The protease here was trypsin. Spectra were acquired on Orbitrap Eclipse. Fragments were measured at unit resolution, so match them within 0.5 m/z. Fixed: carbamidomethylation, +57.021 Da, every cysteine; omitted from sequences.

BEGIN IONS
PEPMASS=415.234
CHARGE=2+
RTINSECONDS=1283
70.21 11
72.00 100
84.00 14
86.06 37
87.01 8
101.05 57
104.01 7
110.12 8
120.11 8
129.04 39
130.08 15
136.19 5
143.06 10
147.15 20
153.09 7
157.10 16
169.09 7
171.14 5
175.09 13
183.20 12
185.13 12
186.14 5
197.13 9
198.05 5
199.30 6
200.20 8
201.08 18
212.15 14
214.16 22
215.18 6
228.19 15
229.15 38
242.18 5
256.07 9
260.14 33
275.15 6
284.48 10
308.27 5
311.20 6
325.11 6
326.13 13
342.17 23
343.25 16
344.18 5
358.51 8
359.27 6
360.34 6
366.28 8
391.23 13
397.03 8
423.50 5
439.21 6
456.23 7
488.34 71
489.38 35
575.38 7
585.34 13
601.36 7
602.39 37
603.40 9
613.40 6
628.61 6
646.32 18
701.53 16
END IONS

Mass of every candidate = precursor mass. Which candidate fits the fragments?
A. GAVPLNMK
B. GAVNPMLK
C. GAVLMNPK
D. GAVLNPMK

Choice B, GAVNPMLK. Number of matched b and y ions: 6 for A, 10 for B, 7 for C and 6 for D.

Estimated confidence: 99%
Peak annotations: 70.21 = imm. P | 72.00 = imm. V | 86.06 = imm. L/I | 101.05 = a_2 | 104.01 = imm. M | 129.04 = b_2 | 147.15 = y_1 | 200.20 = a_3 | 228.19 = b_3 | 242.18 = y_2-H2O | 260.14 = y_2 | 325.11 = b_4-NH3 | 342.17 = b_4 | 391.23 = y_3 | 439.21 = b_5 | 488.34 = y_4 | 585.34 = y_5-NH3 | 602.39 = y_5 | 603.40 = y_5 M+1 | 701.53 = y_6